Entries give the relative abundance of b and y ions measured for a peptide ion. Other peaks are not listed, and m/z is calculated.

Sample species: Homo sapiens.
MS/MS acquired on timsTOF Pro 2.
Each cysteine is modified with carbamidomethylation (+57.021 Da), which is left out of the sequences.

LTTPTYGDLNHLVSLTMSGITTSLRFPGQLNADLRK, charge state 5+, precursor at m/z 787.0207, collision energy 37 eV
301.68 53 y5 2+
303.21 46 y2
358.71 35 y6 2+
415.25 55 y7 2+
416.30 100 y3
531.32 25 y4
556.31 40 y10 2+
602.36 78 y5
607.30 17 b11 2+
629.85 60 y11 2+
707.90 31 y12 2+
713.37 25 b13 2+
716.40 38 y6
764.44 48 y13 2+
813.43 48 b15 2+
829.49 22 y7
909.01 50 y16 2+
957.55 47 y8
962.48 37 b9
965.55 21 y17 2+
972.99 38 b18 2+
1014.57 34 y9
1111.62 12 y10
1253.68 28 y23 2+
1258.69 39 y11

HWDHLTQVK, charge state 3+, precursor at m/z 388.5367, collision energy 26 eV
288.62 74 b4 2+
324.15 72 b2
345.16 79 b5 2+
395.69 92 b6 2+
439.17 99 b3
459.71 100 b7 2+
475.29 71 y4
576.23 62 b4
588.37 78 y5
689.32 90 b5
725.43 52 y6
790.36 51 b6
840.46 31 y7
918.42 49 b7

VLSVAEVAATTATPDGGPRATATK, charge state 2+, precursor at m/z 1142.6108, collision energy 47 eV
491.28 10 y5
840.48 100 b9
941.53 79 b10
1070.56 72 y11
1214.66 74 b13
1242.64 61 y13
1444.74 71 y15
1515.78 32 y16

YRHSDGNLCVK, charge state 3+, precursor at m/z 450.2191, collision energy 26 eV
320.17 83 b2
330.15 100 b5 2+
358.66 56 b6 2+
406.21 35 y3
415.68 67 b7 2+
457.23 38 b3
472.22 64 b8 2+
519.30 55 y4
552.24 60 b9 2+
633.34 19 y5
659.29 85 b5
690.36 34 y6
716.31 6 b6
830.35 29 b7
892.42 37 y8
943.44 29 b8
1103.47 27 b9

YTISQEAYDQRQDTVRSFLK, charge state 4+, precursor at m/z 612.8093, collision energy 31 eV
265.12 36 b2
425.76 28 y7 2+
465.23 22 b4
494.30 14 y4
547.30 23 y9 2+
593.29 21 b5
625.35 39 y10 2+
650.40 2 y5
689.38 26 y11 2+
722.34 34 b6
746.90 34 y12 2+
749.47 15 y6
828.43 100 y13 2+
850.51 22 y7
863.95 54 y14 2+
928.47 47 y15 2+
965.54 6 y8
992.50 21 y16 2+
1021.48 17 b17 2+
1036.01 73 y17 2+

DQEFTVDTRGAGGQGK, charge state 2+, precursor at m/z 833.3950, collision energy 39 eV
244.09 100 b2
520.20 61 b4
574.29 18 y7
720.32 56 b6
831.44 48 y9
946.47 35 y10
1146.59 69 y12

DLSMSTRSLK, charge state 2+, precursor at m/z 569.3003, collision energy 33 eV
260.20 100 y2
316.15 50 b3
447.19 49 b4
604.38 60 y5
691.41 78 y6
822.45 22 y7
909.48 43 y8
991.49 27 b9

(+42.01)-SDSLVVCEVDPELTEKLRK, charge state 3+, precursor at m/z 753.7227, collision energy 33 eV
245.08 8 b2
332.11 22 b3
387.75 8 y6 2+
416.30 6 y3
445.19 33 b4
508.81 3 y8 2+
544.26 20 b5
544.39 12 y4
557.33 21 y9 2+
614.85 16 y10 2+
643.33 21 b6
664.38 2 y11 2+
673.44 7 y5
728.90 12 y12 2+
774.48 5 y6
803.36 7 b7
808.92 81 y13 2+
858.45 100 y14 2+
887.57 7 y7
907.99 25 y15 2+
922.44 2 b16 2+
932.40 6 b8
964.53 6 y16 2+
1008.05 15 y17 2+
1016.61 4 y8
1031.47 5 b9
1057.03 9 b18 2+
1065.56 5 y18 2+
1113.66 22 y9
1228.69 8 y10
1327.76 4 y11
1456.80 5 y12

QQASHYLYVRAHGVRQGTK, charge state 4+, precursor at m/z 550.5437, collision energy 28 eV
257.12 100 b2
545.77 83 b9 2+
552.25 57 b5
604.85 89 y11 2+
686.38 95 y12 2+
742.93 84 y13 2+
824.46 90 y14 2+

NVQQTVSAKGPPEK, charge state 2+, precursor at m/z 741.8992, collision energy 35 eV
373.21 100 y3
470.26 74 y4
655.38 90 y6
726.41 63 y7
813.45 22 y8
912.51 47 y9
1013.56 68 y10

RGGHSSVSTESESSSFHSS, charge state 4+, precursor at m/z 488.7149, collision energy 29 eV
271.15 51 b3
330.14 39 y3
341.17 100 b7 2+
384.69 45 b8 2+
408.21 27 b4
435.21 32 b9 2+
477.21 25 y4
495.24 31 b5
499.74 55 b10 2+
543.25 43 b11 2+
564.24 34 y5
582.27 44 b6
651.27 52 y6
651.29 22 b13 2+
681.34 24 b7
738.31 21 y7
738.32 38 b15 2+
768.37 30 b8
867.35 38 y8
869.42 22 b9
954.38 18 y9
998.47 32 b10

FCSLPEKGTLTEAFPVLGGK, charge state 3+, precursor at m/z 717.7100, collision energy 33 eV
308.11 41 b2
359.22 63 y7 2+
374.24 18 y4
395.14 29 b3
508.22 24 b4
570.36 72 y6
617.81 40 b11 2+
682.33 59 b12 2+
709.41 59 y14 2+
717.43 42 y7
717.85 18 b13 2+
788.47 81 y8
822.45 100 y16 2+
862.41 52 b7
917.51 56 y9
922.51 25 y18 2+
1002.53 37 y19 2+
1018.56 27 y10
1020.48 54 b9
1131.64 28 y11
1133.57 25 b10
1232.69 29 y12
1234.61 12 b11
1289.71 25 y13
1434.69 25 b13

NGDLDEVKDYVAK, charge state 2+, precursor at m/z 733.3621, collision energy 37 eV
218.15 18 y2
287.10 94 b3
317.22 27 y3
400.18 26 b4
480.28 37 y4
515.21 35 b5
595.31 42 y5
644.25 37 b6
723.40 52 y6
743.32 36 b7
822.47 36 y7
871.42 21 b8
951.51 65 y8
986.44 29 b9
1066.54 100 y9
1149.51 29 b10
1179.63 33 y10
1248.57 24 b11
1294.65 30 y11
1319.61 6 b12